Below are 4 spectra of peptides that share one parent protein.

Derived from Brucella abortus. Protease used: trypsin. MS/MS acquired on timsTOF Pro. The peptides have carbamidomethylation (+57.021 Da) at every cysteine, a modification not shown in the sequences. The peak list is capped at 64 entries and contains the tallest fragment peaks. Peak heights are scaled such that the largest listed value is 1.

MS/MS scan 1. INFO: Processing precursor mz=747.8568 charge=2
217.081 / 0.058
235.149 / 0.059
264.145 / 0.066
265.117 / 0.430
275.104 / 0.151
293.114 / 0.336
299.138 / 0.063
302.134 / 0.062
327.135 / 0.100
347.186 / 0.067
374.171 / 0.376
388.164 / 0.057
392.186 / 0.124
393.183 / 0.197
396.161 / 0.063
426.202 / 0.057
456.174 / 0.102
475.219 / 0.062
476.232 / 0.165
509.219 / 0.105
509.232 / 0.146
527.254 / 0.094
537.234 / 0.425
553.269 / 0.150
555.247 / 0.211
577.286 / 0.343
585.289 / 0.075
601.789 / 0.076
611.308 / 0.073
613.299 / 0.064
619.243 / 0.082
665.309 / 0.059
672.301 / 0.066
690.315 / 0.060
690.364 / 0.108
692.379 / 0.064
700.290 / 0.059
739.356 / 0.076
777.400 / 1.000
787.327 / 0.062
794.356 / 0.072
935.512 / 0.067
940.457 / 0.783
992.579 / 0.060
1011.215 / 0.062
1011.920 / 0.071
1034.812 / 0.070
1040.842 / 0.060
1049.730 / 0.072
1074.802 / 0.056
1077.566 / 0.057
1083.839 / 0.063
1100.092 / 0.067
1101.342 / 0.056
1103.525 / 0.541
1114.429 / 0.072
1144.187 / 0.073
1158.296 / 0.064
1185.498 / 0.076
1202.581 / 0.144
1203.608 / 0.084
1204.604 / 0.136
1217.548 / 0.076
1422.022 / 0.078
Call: EYVYYSLTEAEK
Estimated probability: 99%
Peak annotations: y3 +AEK 347.186; y4 +E 476.232; y5 +T 577.286; y6 +L 690.364; y7 +S 777.400; y8 +Y 940.457; y9 +Y 1103.525; y10 +V 1202.581; b2 +EY 293.114; b3 +V 392.186; b4 +Y 555.247; b2-H2O 275.104; b3-H2O 374.171; b4-H2O 537.234; b5-H2O 700.290; b6-H2O 787.327; a2 265.117; a4 527.254; int. YY-CO 299.138; int. TEA 302.134; int. YY 327.135; int. YVY 426.202

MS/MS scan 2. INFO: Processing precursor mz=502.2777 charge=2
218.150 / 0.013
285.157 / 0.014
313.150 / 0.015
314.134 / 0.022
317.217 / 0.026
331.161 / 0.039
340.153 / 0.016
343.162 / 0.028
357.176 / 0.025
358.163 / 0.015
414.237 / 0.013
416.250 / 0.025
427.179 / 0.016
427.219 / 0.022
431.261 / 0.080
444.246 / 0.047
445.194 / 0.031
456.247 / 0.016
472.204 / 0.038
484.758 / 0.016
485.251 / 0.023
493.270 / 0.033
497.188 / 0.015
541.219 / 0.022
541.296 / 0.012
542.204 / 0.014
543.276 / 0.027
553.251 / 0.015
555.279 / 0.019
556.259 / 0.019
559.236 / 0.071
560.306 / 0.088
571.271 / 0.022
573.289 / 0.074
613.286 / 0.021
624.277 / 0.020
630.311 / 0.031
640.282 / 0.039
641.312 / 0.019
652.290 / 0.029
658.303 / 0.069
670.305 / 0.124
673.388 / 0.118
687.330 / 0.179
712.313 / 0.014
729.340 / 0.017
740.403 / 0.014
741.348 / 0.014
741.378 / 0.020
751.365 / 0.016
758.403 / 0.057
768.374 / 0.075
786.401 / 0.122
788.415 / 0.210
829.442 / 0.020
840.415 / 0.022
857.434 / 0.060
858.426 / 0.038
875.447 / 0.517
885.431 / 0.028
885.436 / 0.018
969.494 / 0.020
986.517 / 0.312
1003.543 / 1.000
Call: KSDIENVAK
Estimated probability: 99%
Peak annotations: y2 +AK 218.150; y3 +V 317.217; y4 +N 431.261; y5 +E 560.306; y6 +I 673.388; y7 +D 788.415; y8 +S 875.447; b3 +KSD 331.161; b4 +I 444.246; b5 +E 573.289; b6 +N 687.330; b7 +V 786.401; b8 +A 857.434; y4-NH3 414.237; y5-NH3 543.276; y8-NH3 858.426; b3-H2O 313.150; b3-NH3 314.134; b4-NH3 427.219; b5-H2O 555.279; b5-NH3 556.259; b6-NH3 670.305; b8-NH3 840.415; a4 416.250; a7 758.403; a8 829.442; parent-H2O²⁺ 493.270; parent 1003.543; int. NVA 285.157; int. DIE-H2O 340.153; int. ENV 343.162; int. IEN 357.176; int. DIE 358.163; int. SDIE 445.194; int. IENV 456.247; int. DIEN 472.204

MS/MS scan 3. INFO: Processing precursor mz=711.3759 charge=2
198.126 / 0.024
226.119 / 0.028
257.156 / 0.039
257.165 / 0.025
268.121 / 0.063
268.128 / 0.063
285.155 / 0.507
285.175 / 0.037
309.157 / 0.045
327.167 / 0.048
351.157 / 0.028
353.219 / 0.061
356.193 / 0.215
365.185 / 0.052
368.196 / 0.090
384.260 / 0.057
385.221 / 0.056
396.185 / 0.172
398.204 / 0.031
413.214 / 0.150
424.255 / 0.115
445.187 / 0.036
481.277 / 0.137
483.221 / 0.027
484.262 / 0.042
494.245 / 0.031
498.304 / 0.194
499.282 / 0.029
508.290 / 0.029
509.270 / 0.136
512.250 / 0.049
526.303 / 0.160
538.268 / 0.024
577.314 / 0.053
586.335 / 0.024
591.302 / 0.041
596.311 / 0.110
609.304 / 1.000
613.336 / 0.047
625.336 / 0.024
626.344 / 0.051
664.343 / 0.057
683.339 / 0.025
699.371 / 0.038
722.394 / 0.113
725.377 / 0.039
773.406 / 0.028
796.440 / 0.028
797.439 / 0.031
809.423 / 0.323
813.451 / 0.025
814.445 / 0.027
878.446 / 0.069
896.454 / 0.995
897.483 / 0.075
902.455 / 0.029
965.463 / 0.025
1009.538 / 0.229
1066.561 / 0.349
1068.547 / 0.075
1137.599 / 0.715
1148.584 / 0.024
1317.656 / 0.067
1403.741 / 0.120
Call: NGLAGISSLPFSMK
Estimated probability: 99%
Peak annotations: y3 +SMK 365.185; y4 +F 512.250; y5 +P 609.304; y6 +L 722.394; y7 +S 809.423; y8 +S 896.454; y9 +I 1009.538; y10 +G 1066.561; y11 +A 1137.599; b3 +NGL 285.155; b4 +A 356.193; b5 +G 413.214; b6 +I 526.303; b7 +S 613.336; b9 +SL 813.451; y4-H2O 494.245; y5-H2O 591.302; y8-H2O 878.446; b3-NH3 268.128; b5-NH3 396.185; b6-H2O 508.290; b6-NH3 509.270; b8-NH3 683.339; a5 385.221; a6 498.304

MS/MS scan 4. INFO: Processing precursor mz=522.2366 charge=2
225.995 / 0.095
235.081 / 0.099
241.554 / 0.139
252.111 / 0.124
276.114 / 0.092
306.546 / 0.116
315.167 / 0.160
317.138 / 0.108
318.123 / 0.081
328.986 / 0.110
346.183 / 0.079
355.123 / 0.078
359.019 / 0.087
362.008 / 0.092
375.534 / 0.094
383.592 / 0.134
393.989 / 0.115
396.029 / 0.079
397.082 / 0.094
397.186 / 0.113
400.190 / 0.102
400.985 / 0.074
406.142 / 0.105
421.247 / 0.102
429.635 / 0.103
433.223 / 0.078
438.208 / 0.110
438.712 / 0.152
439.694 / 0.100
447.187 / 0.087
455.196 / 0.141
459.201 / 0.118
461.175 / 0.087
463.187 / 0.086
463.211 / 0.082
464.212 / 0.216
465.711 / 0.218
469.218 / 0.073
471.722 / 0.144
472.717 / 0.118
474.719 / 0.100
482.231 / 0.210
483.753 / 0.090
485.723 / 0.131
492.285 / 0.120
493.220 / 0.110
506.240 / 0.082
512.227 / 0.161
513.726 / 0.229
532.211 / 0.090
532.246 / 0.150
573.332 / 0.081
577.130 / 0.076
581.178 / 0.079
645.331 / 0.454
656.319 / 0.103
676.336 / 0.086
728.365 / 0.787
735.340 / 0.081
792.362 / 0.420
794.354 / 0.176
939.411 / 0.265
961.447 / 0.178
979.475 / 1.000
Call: NHM(+15.99)LGENGR
Estimated probability: 99%
Peak annotations: y3 +NGR 346.183; y5 +GE 532.246; y6 +L 645.331; y7 +M(+15.99) 792.362; b2 +NH 252.111; b4 +M(+15.99)L 512.227; y7-CH4SO 728.365; b2-NH3 235.081; parent-NH3²⁺ 513.726

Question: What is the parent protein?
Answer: Aconitate hydratase (acnA, Q57FS8).

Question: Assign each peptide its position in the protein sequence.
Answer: EYVYYSLTEAEK (19-30), NGLAGISSLPFSMK (31-44), KSDIENVAK (61-69), NHMLGENGR (730-738).

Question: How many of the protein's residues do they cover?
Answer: They cover 5% of the protein, 44 of its 895 residues.